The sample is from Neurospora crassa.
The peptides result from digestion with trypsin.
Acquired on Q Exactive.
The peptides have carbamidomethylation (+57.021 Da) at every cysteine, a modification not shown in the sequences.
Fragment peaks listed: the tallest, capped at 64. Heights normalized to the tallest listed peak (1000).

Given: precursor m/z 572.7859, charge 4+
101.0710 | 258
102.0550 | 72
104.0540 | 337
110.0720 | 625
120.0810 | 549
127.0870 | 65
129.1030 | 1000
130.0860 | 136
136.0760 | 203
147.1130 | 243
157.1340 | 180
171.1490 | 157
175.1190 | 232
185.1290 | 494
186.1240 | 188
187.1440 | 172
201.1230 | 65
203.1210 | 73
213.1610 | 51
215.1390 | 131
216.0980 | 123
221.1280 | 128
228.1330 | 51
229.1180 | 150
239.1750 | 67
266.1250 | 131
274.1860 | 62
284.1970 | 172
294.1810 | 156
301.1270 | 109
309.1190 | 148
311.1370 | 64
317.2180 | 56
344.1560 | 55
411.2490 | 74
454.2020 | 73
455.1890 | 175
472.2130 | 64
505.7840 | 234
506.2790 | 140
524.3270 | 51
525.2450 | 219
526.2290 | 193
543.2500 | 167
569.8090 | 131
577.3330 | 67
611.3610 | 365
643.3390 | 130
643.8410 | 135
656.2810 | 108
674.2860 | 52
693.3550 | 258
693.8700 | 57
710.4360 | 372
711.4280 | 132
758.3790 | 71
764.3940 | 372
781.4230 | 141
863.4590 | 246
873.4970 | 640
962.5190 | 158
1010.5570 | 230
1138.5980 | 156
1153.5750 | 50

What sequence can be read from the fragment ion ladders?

For precursor m/z 572.7859 and charge 4+: neutral mass 2287.114 Da.

y ladder, starting at 19.018 for water plus a proton, read from the C-terminus:
y1 175.1190: +156.1012 = R
y2 274.1860: +99.0670 = V
y3 411.2490: +137.0630 = H
y4 524.3270: +113.0780 = L/I
y5 611.3610: +87.0340 = S
y6 710.4360: +99.0750 = V
y7 873.4970: +163.0610 = Y
y8 1010.5570: +137.0600 = H
y ion 1138.5980: +128.0410 = a gap (could be Q, or A + G, in either order)
MH+ exceeds the last y ion by 1149.52, corresponding to a stretch that the mass alone does not identify

b series, reading in from the N-terminus, initial value a proton (1.007):
b2 216.0980: +215.0907 = a gap (could be N + T, or Q + S, in either order)
b3 344.1560: +128.0580 = Q
b4 472.2130: +128.0570 = Q
b5 543.2500: +71.0370 = A
b6 674.2860: +131.0360 = M

The complement of y 1138.5980 lies 476.25 from b 674.2860: a stretch that the mass alone does not identify

Combined: [gap 215.0907]QQAM[gap 476.25][gap 128.0410]HYVSLHVR. These steps give only the mass of each gap. L is written for L/I.

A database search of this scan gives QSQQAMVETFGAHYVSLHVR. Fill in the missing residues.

Gap 215.0907 -> QS (215.091)
Gap 476.25 -> VETF (476.227)
Gap 128.0410 -> GA (128.059)
Total: 2287.117 Da calculated, 2287.114 Da from the precursor.

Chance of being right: 0.99
Fragment assignments: 101.0710 [a1]; 102.0550 [imm(E)]; 104.0540 [imm(M)]; 110.0720 [imm(H)]; 120.0810 [imm(F)]; 136.0760 [imm(Y)]; 175.1190 [y1]; 201.1230 [internal SL]; 216.0980 [b2]; 229.1180 [internal VE]; 266.1250 [internal GAH]; 274.1860 [y2]; 301.1270 [internal HY]; 344.1560 [b3]; 411.2490 [y3]; 454.2020 [b4-H2O]; 455.1890 [b4-NH3]; 472.2130 [b4]; 505.7840 [y8++]; 524.3270 [y4]; 525.2450 [b5-H2O]; 526.2290 [b5-NH3]; 543.2500 [b5]; 569.8090 [y10++]; 611.3610 [y5]; 643.3390 [y11++]; 643.8410 [y11++ 13C]; 656.2810 [b6-H2O]; 674.2860 [b6]; 693.8700 [y12++]; 710.4360 [y6]; 758.3790 [y13++]; 873.4970 [y7]; 1010.5570 [y8]; 1138.5980 [y10]